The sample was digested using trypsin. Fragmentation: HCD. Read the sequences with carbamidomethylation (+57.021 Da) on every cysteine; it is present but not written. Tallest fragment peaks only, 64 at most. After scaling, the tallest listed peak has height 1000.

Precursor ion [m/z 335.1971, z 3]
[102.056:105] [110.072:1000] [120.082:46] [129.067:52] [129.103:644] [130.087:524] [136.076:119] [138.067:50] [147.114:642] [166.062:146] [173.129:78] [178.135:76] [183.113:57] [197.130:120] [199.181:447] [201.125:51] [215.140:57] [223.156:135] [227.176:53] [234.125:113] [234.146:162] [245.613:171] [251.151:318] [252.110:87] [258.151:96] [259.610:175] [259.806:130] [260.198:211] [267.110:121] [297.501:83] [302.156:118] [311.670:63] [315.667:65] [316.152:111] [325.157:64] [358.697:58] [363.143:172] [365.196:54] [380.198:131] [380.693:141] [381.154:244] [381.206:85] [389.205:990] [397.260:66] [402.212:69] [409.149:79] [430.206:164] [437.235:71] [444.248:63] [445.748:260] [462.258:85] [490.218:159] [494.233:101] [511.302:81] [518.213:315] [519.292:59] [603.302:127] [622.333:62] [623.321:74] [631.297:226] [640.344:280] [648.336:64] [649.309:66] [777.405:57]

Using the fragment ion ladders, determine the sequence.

Precursor: m/z 335.1971; charge: 3+; neutral mass: 1002.569 Da.

y ladder, starting at 19.018 for water plus a proton, read from the C-terminus:
y1 147.114: +128.096 = K
y2 260.198: +113.084 = L/I
y3 397.260: +137.062 = H
y4 511.302: +114.042 = N
y5 640.344: +129.042 = E
y6 777.405: +137.061 = H
Step from the last y ion to MH+: 226.17 = perhaps L/I + L/I

Partial sequence: {226.17}HENHLK. Any L could be I.

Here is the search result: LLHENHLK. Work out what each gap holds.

Gap 226.17 -> LL (226.168)
Total: 1002.561 Da calculated, 1002.569 Da from the precursor.

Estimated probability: 99%
Matched peaks:
110.072  imm. H
389.205  y6++
129.103  y1-H2O+
147.114  y1+
130.087  y1-NH3+
199.181  a2+
251.151  internal LH
518.213  internal HENH
640.344  y5+
445.748  y7++
381.154  internal HEN
260.198  y2+
363.143  internal HEN-H2O
380.693  y6-NH3++
223.156  internal LH-CO
380.198  y6-H2O++
259.806  y6+++
267.110  internal HE
102.056  imm. E
252.110  internal NH
297.501  y7+++
511.302  y4+
623.321  y5-NH3+
437.235  y7-NH3++
397.260  y3+
311.670  y5-H2O++
622.333  y5-H2O+
777.405  y6+
365.196  internal NHL
227.176  b2+